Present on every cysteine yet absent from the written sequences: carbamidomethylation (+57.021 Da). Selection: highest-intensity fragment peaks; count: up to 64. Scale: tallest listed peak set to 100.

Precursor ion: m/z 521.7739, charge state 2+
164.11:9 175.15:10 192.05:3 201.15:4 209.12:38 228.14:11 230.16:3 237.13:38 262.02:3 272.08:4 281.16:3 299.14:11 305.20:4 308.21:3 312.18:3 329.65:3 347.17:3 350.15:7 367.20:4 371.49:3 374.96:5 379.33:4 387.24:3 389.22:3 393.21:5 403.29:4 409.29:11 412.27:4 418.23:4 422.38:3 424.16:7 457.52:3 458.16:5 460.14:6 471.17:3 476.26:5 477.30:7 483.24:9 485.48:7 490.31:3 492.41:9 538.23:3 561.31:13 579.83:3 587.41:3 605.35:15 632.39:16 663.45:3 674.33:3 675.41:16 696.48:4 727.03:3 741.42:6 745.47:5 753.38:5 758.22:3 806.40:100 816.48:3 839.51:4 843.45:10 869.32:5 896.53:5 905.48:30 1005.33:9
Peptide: HVMTNLGE(me)K - probable
Elemental formula: C44H75N13O14S
Mass error: +5.3 ppm
Backbone bonds with an ion: 6 of 8
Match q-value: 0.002
Measured neutral mass: 1041.533 Da
Stretches of unproven order: T4-L6
Interpreted peaks: 209.12: a2 | 237.13: b2 | 272.08: y2-H2O | 347.17: y3 | 350.15: b3-H2O | 675.41: y6 | 696.48: b6 | 753.38: b7 | 806.40: y7 | 896.53: b8 | 905.48: y8

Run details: Sample origin: Leishmania donovani. Sample details: strain: HU3; material: promastigote cells; time: mid-logarithmic growth phase; medium: RPMI with 10% fetal bovine serum and hemin. Protease used: trypsin. Acquisition was done on LTQ Orbitrap Velos. Fragment masses are of low resolution, good to about 0.5 m/z.